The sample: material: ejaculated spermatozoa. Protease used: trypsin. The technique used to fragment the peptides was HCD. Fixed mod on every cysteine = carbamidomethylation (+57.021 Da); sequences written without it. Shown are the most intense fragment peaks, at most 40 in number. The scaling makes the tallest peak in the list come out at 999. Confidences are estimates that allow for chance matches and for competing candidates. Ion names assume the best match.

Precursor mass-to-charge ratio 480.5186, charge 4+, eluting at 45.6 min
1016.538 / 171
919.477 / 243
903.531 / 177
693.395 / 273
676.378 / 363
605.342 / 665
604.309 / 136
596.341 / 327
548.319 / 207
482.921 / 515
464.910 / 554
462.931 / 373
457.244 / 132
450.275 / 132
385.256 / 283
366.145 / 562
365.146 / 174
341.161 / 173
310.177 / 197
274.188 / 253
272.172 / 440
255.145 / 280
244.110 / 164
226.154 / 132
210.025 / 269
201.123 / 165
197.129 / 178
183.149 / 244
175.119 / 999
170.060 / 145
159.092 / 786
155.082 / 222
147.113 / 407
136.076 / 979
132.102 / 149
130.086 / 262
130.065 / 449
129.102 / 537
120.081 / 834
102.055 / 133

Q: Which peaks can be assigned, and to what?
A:
* 175.119 = y1
* 136.076 = imm Y
* 159.092 = imm W
* 605.342 = y5
* 272.172 = y2
* 676.378 = y6
* 596.341 = b5
* 385.256 = y3
* 255.145 = y2-NH3
* 693.395 = b6
* 919.477 = y8
* 155.082 = int. PG
* 548.319 = y4
* 903.531 = b8
* 341.161 = int. PGW
* 1016.538 = y9
* 244.110 = int. GW
* 102.055 = imm E
* 226.154 = b2
* 450.275 = b4-NH3

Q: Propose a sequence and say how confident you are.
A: KPLQEPPIPGWAGYLPR
Estimated confidence: 99%
Other contenders: n/a

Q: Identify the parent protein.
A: Sperm-associated microtubule inner protein 5 (SPMIP5, Q8WW14), residues 98 to 114.

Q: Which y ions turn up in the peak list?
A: y1, y2, y3, y4, y5, y6, y8 and y9.

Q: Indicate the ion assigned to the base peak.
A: The annotation at m/z 175.119 is y1, which stands for the last residue (R), charge 1+.

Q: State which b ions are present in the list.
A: b2, b5, b6 and b8.